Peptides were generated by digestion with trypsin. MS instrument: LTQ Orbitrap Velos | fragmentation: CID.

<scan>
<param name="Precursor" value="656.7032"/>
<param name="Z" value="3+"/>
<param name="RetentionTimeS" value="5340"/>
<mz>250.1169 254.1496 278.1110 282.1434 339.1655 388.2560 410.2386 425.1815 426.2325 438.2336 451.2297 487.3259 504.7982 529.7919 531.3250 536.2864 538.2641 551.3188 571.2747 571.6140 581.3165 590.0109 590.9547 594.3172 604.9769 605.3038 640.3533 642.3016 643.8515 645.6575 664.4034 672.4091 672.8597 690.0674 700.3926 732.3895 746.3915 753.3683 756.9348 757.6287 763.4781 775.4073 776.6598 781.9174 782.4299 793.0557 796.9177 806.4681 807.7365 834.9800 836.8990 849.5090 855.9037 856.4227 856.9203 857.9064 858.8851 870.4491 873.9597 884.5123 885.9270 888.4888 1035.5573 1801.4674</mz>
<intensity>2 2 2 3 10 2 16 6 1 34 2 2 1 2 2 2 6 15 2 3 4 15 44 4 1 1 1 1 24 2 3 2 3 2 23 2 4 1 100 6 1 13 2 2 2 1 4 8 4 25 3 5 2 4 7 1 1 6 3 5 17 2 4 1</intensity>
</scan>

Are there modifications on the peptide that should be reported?
Yes, the peptide bears deamidation on Q9.

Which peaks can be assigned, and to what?
388.2560	y4
487.3259	y5 +V
672.4091	y7 +NA
529.7919	y10++ +EEK
594.3172	y11++ +Q[+0.9840]
643.8515	y12++ +V
700.3926	y13++ +I
756.9348	y14++ +L
806.4681	y15++ +V
834.9800	y16++ +G
884.5123	y17++ +V
590.0109	y17+++
282.1434	b3-H2O
339.1655	b4-H2O
438.2336	b5-H2O
551.3188	b6-H2O
664.4034	b7-H2O
763.4781	b8-H2O
732.3895	b14-H2O++
781.9174	b15-H2O++

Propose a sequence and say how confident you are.
1. EAVGVLIVQ[+0.9840]EEKNAVGALK | very strong, 98%